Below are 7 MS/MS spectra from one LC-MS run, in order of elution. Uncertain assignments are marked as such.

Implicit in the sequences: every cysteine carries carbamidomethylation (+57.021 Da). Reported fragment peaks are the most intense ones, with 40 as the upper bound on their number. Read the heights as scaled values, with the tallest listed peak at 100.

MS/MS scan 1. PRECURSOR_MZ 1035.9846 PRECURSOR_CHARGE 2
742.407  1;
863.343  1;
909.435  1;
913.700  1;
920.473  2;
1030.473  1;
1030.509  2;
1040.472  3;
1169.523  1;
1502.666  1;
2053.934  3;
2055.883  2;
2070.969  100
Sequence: APSADKNFAQPWTHTDER, probability 60%; or something unlisted, probability 40%
Interpreted peaks: 2070.969 (precursor), 1030.509 (b(10)), 1169.523 (y(9))

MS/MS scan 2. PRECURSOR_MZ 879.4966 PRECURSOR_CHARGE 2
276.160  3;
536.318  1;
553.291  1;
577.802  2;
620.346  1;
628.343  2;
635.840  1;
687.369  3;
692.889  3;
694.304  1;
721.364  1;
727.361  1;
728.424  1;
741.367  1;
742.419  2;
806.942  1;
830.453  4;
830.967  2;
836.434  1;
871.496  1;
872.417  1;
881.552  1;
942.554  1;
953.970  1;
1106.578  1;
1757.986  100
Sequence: VPVYIDRPTTQIVEK, probability 60%; or something unlisted, probability 40%
Interpreted peaks: 1757.986 (precursor), 276.160 (y(2)), 687.369 (b(6)), 536.318 (y(9) 2+), 635.840 (b(11) 2+)

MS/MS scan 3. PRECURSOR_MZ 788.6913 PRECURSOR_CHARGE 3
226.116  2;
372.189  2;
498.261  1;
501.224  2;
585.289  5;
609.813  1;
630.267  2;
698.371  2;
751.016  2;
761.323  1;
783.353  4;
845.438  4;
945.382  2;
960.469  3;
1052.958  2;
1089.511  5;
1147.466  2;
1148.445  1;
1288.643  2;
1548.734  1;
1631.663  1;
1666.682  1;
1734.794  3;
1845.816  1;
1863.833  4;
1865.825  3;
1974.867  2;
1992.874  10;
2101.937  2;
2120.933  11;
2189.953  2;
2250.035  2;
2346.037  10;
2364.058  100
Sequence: DKQEEGEEMAKEDFLSWHR, probability 99%
Mods: none; Formula: C101H150N28O36S
Interpreted peaks: 2364.058 (precursor), 2120.933 (y(17)), 1992.874 (y(16)), 1089.511 (y(8)), 585.289 (y(4)), 1863.833 (y(15)), 845.438 (y(6)), 1734.794 (y(14)), 960.469 (y(7)), 630.267 (b(5)), 1974.867 (y(16)-H2O), 1147.466 (b(10)), 945.382 (b(8)), 226.116 (b(2)-H2O), 1288.643 (y(10)), 698.371 (y(5)), 372.189 (b(3)), 2189.953 (b(18)), 501.224 (b(4)), 498.261 (y(3)), 1548.734 (y(12)), 1666.682 (b(14)), 1845.816 (y(15)-H2O)

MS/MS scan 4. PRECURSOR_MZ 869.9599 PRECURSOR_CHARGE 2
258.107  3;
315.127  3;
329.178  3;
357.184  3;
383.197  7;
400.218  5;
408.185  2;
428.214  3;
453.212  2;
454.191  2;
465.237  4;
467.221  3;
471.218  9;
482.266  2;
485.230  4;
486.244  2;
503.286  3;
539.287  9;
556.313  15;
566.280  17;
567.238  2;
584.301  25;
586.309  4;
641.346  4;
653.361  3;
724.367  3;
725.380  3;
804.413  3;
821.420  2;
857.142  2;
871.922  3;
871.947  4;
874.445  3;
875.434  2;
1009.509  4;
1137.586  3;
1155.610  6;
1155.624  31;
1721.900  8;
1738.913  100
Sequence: LNAEGVPALAYHAGLDK, probability 90%
Mods: none; Formula: C78H123N21O24
Interpreted peaks: 1738.913 (precursor), 584.301 (b(6)), 1155.610 (y(11)), 400.218 (a(4)), 485.230 (b(5)), 804.413 (y(16)-H2O 2+), 467.221 (b(5)-H2O), 1137.586 (y(11)-H2O), 874.445 (y(8)), 503.286 (y(5)), 428.214 (b(4))

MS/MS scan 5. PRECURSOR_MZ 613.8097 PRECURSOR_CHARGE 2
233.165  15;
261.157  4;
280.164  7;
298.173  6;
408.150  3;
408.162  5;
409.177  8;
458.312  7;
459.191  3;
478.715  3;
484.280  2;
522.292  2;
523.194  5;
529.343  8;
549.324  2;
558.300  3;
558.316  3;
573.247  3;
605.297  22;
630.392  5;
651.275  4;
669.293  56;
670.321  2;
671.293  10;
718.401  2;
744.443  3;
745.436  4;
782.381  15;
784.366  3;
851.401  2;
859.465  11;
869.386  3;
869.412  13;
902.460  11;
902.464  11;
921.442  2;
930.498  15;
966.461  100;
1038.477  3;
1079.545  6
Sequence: FIPSLPYM(ox)DK, probability 99%
Mods: oxidation on M8; Formula: C58H87N11O16S
Interpreted peaks: 966.461 (y(8)), 669.293 (y(5)), 605.297 (precursor-NH3 2+), 233.165 (a(2)), 782.381 (y(6)), 869.412 (y(7)), 902.464 (y(8)-CH4SO), 409.177 (y(3)), 1079.545 (y(9)), 408.162 (internal PYM(ox)), 651.275 (y(5)-H2O), 261.157 (b(2)), 851.401 (y(7)-H2O)

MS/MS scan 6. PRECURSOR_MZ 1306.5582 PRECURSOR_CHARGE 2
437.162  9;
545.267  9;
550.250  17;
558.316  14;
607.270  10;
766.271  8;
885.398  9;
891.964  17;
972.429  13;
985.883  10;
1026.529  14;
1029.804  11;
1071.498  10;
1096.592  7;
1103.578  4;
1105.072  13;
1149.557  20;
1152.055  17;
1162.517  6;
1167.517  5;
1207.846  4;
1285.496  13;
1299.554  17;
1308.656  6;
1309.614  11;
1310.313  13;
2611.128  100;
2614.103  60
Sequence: DSYAIGAFSSEGNNEVSSDM(ox)NVFR, probability 60%; or something unlisted, probability 40%
Interpreted peaks: 550.250 (b(5)), 1299.554 (b(13)), 607.270 (b(6)), 437.162 (b(4)), 1167.517 (b(12)-H2O)

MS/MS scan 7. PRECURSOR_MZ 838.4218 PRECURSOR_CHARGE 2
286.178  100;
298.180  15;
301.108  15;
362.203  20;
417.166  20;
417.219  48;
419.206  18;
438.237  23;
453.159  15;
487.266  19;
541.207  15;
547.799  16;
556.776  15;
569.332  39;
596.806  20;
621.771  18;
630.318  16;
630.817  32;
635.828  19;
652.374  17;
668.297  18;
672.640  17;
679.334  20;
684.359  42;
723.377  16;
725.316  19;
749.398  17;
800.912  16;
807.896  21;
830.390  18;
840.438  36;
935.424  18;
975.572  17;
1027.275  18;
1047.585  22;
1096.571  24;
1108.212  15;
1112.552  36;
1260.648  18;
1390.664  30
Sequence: SPLSALDKNDAFMPLG, probability 90%
Mods: none; Formula: C74H118N18O24S
Interpreted peaks: 286.178 (y(3)), 417.219 (y(4)), 684.359 (b(7)), 569.332 (b(6)), 1112.552 (b(11)), 1390.664 (b(13)), 438.237 (b(5)-H2O), 630.318 (b(12) 2+), 800.912 (b(15) 2+), 298.180 (b(3)), 556.776 (b(11) 2+)

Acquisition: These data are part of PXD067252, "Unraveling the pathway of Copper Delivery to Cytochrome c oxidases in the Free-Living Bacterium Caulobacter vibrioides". The origin of the sample is Caulobacter vibrioides NA1000. Washed cell pellets lysed by pressure disruption with 0.01% SDS; FASP with DTT/iodoacetamide and overnight trypsin digestion; nanoElute C18 25 cm nano-LC coupled to timsTOF Pro, DDA-PASEF, Mascot search. Experimental condition: strain: NA1000; material: whole cells. Proteolytic enzyme: trypsin. The instrument in this experiment was timsTOF Pro.